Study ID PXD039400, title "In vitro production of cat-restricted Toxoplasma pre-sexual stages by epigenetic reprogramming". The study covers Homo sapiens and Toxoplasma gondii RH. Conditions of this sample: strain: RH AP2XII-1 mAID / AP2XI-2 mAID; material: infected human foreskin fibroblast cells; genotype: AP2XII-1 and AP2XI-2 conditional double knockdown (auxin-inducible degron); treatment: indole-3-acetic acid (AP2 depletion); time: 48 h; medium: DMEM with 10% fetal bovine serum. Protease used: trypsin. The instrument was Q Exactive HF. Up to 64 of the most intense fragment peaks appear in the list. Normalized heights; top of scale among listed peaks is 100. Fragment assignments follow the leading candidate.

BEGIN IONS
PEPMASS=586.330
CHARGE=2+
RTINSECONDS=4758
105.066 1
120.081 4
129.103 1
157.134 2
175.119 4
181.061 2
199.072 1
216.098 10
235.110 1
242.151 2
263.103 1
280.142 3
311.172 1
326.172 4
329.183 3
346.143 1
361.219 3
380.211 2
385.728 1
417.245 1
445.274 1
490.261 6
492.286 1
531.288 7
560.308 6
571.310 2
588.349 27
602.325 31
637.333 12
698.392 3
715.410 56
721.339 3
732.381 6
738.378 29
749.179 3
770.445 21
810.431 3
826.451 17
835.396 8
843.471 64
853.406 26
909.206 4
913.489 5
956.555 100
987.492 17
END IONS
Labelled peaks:
y1+ +R: 175.119
y3+ +LE: 417.245
y4+ +N: 531.288
y5+ +A: 602.325
y6+ +L: 715.410
y7+ +Q: 843.471
y8+ +L: 956.555
b2+ +SQ: 216.098
b3+ +L: 329.183
y7-NH3+: 826.451
b2-NH3+: 199.072
b3-H2O+: 311.172
b7-NH3+: 738.378
internal QL: 242.151
Assignment: SQLQLANLER [99%]
Mods: none; Calculated monoisotopic mass: 1170.6357 Da; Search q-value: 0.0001; Precursor neutral mass: 1170.645 Da; Residues the ladder does not order: S1-Q2, L8-E9